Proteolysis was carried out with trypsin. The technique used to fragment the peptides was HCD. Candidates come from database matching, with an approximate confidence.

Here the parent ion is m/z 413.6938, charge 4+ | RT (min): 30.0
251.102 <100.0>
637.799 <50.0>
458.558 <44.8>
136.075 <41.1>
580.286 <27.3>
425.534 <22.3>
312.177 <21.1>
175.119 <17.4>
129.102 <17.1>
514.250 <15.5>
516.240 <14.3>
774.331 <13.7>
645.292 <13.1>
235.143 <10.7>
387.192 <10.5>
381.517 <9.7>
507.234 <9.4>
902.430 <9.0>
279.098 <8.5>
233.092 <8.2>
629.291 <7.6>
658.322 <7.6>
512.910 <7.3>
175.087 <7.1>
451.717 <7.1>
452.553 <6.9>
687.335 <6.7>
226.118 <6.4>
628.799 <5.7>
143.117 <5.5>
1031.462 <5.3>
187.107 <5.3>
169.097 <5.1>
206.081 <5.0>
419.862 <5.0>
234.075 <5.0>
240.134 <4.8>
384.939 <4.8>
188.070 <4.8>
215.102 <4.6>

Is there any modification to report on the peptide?
Yes, it carries oxidation on M9.

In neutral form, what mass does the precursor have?
M = (m/z − 1.00728) × 4 = 1650.746 Da.

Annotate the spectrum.
175.119 -> y(1) +R, 312.177 -> y(2) +H, 645.292 -> y(4) +M[Oxidation]W, 774.331 -> y(5) +E, 902.430 -> y(6) +K, 451.717 -> y(6)++, 1031.462 -> y(7) +E, 516.240 -> y(7)++, 580.286 -> y(8)++ +K, 387.192 -> y(8)+++, 637.799 -> y(9)++ +D, 425.534 -> y(9)+++, 687.335 -> y(10)++ +V, 458.558 -> y(10)+++, 512.910 -> y(11)+++ +Y, 384.939 -> y(11)++++, 279.098 -> b(2) +DY, 507.234 -> y(7)-H2O++, 628.799 -> y(9)-H2O++, 629.291 -> y(9)-NH3++, 251.102 -> a(2), 187.107 -> internal-VD-CO, 215.102 -> internal-VD, 136.075 -> Y immonium

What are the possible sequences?
DYVDKEKEM[Oxidation]WHR
Reliability: 90%
Close rivals: DYVDKEKEMW[Oxidation]HR [10%]